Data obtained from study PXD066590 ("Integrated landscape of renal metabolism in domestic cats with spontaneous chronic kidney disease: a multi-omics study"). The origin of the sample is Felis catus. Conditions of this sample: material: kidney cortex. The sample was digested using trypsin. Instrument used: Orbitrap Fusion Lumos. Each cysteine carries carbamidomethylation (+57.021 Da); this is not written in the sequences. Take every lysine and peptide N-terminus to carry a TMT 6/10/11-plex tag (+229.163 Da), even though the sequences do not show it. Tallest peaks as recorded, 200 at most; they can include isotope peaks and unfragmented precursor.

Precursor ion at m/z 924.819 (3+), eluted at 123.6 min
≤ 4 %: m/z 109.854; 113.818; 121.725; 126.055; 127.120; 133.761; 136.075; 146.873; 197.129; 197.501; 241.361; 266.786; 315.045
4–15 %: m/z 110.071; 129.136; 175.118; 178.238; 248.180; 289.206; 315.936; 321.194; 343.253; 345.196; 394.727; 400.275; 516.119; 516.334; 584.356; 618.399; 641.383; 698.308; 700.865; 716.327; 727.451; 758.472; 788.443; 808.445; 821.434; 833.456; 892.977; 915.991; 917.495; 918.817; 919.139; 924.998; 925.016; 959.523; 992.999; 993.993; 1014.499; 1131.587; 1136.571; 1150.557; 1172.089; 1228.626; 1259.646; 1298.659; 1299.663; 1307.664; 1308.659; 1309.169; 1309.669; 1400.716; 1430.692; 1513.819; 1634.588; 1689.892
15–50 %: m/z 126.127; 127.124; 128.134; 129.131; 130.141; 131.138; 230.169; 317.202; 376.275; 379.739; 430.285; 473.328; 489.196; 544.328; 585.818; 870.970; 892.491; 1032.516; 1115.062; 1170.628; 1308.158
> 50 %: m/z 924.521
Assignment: SLNPFEDVQITEPEADREPK (very high)
Calculated monoisotopic mass: 2771.4383 Da; Intensity explained: 64%; Cleavages seen: 15 of 19; From protein: RAB11 family interacting protein 1 (RAB11FIP1, A0ABI7XWJ8); Position in protein: 502-521; Protein's organism: Felis catus; Neutral mass: 2771.435 Da
Labelled peaks: y1 at 376.275; y2 at 473.328; y4 at 758.472; y4²⁺ at 379.739; y8 at 1170.628; y8²⁺ at 585.818; y9 at 1299.663; y10 at 1400.716; y10²⁺ at 700.865; y12²⁺ at 821.434; y13²⁺ at 870.970; y15²⁺ at 992.999; y17²⁺ at 1115.062; y18²⁺ at 1172.089; y19²⁺ at 1228.626; b1 at 317.202; b2 at 430.285; b3 at 544.328; b4 at 641.383; b5 at 788.443; b6 at 917.495; b7 at 1032.516; b8 at 1131.587; b9 at 1259.646; b18²⁺ at 1150.557; y3-H2O at 584.356; b7-H2O at 1014.499; a1 at 289.206; a3 at 516.334; precursor-H2O³⁺ at 918.817; precursor-NH3³⁺ at 919.139; PFED internal at 489.196; PEADRE internal at 698.308; PFEDVQ internal at 716.327; whole tag at 230.169; reporter ion at 126.127; reporter ion at 127.120; reporter ion at 127.124; reporter ion at 128.134; reporter ion at 129.131; reporter ion at 129.136; reporter ion at 130.141; reporter ion at 131.138